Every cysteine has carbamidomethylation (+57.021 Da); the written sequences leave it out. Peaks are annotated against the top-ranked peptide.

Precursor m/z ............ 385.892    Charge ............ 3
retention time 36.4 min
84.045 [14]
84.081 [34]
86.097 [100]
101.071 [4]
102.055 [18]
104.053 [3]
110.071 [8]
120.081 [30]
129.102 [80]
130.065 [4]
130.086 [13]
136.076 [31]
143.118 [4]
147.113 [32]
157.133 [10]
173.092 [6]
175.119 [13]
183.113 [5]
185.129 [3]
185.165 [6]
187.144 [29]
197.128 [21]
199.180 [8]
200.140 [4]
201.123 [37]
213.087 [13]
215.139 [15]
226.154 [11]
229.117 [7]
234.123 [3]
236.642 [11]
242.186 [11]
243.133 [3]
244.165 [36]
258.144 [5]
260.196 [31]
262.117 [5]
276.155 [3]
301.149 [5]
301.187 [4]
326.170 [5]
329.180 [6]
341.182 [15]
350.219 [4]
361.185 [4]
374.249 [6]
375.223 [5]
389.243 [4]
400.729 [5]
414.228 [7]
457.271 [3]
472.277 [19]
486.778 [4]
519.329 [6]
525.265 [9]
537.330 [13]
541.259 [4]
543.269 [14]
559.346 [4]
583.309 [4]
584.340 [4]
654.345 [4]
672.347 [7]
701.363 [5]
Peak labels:
| m/z | ion |
|---|---|
| 86.097 | imm(L/I) |
| 129.102 | y1-H2O |
| 84.081 | imm(K-NH3) |
| 147.113 | y1 |
| 260.196 | y2 |
| 472.277 | y4 |
| 102.055 | a1 |
| 215.139 | a2 |
| 84.045 | imm(E-H2O) |
| 130.086 | y1-NH3 |
| 242.186 | y2-H2O |
| 236.642 | y4 2+ |
| 329.180 | KAE internal |
| 400.729 | y7 2+ |
| 326.170 | PDL internal |
| 375.223 | y3 |
| 583.309 | y5-H2O |
| 654.345 | y6-H2O |
| 243.133 | b2 |
| 457.271 | y8 2+ |
Candidate: ELLKAEPDLK
Confidence: very high, 99%
Modified residues: none
Molecular formula: C52H90N12O17
Explained intensity: 49%
Bond coverage: 6 of 9
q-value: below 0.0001

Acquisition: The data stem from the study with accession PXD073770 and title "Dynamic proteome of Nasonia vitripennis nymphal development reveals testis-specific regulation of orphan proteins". Material from Nasonia vitripennis was analysed. Cleaved with trypsin. Run on Q Exactive HF.